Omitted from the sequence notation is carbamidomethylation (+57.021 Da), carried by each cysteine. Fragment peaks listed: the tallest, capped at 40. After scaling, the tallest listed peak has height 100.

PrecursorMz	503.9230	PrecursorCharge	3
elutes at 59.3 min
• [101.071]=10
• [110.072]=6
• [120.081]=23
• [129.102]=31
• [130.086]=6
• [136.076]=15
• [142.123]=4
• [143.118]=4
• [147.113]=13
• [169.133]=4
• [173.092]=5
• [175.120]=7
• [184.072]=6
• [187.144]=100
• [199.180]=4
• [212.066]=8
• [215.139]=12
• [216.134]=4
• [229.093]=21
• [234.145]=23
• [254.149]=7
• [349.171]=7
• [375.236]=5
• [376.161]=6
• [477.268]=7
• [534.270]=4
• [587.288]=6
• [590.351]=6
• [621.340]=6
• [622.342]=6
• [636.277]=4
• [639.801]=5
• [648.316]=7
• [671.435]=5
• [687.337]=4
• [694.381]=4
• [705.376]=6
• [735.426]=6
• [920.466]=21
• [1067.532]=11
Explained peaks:
147.113,y1 +K
234.145,y2 +S
349.171,y3 +D
477.268,y4 +K
590.351,y5 +I
705.376,y6 +D
920.466,y8 +SQ
1067.532,y9 +F
534.270,y9++
648.316,y11++ +NN
215.139,b2 +TI
129.102,y1-H2O
130.086,y1-NH3
216.134,y2-H2O
639.801,y11-NH3++
187.144,a2
229.093,NN internal
376.161,NNF internal
101.071,immonium Q
120.081,immonium F
Likeliest peptide: TINNFSQDIKDSK
ID confidence: 99%
Other candidates: none
Formula: C64H104N18O24
Calculated mass: 1508.7471 Da
Error: +0.1 ppm
Matched intensity: 73%
Organism: Mus musculus
Stretches of unproven order: T1-I2, S6-Q7

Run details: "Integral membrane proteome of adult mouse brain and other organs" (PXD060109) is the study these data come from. Origin (species): Mus musculus. Sample details: genotype: wild type; material: intestine; extract: integral membrane fraction (carbonate-extracted); time: adult. The digesting enzyme was trypsin.